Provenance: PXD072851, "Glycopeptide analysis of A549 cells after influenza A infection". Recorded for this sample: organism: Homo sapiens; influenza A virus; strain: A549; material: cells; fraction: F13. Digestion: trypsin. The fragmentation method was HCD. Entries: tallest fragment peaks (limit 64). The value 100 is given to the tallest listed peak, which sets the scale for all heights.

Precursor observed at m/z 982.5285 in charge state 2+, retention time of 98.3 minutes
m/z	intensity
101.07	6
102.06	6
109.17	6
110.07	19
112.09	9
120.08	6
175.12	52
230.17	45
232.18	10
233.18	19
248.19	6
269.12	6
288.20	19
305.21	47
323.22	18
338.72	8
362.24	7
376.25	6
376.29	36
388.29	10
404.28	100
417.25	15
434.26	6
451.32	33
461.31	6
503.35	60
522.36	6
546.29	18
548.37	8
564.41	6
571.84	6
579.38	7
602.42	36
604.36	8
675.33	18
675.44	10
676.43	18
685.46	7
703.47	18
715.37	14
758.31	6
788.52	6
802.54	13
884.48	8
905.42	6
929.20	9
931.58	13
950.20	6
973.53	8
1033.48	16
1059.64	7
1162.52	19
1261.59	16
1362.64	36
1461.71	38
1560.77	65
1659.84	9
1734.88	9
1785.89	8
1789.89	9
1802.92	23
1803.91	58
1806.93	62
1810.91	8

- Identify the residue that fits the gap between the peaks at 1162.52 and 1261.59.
  Delta = 99.07; match: valine (V) (residue mass 99.07).

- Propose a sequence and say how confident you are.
  [TMTpro]-VVVTVEQTEEELER
How sure: 0.99

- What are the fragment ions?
  - 101.07: Q immonium
- 102.06: E immonium
- 112.09: R-NH3 immonium
- 175.12: y1
- 305.21: cleaved tag
- 376.29: a1
- 404.28: b1
- 417.25: y3
- 503.35: b2
- 546.29: y4
- 602.42: b3
- 675.33: y5
- 685.46: b4-H2O
- 703.47: b4
- 802.54: b5
- 905.42: y7
- 931.58: b6
- 973.53: precursor-H2O^2
- 1033.48: y8
- 1059.64: b7
- 1162.52: y9
- 1261.59: y10
- 1362.64: y11
- 1461.71: y12
- 1560.77: y13

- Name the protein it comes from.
  Serine palmitoyltransferase 1 (SPTLC1, O15269, Homo sapiens), residues 446 to 459.

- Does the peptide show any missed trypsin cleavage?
  Missed sites: 0.

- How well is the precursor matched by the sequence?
  The calculated m/z is 982.5290, so the error is -0.5 ppm.

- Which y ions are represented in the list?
  y1, y3, y4, y5, y7, y8, y9, y10, y11, y12 and y13.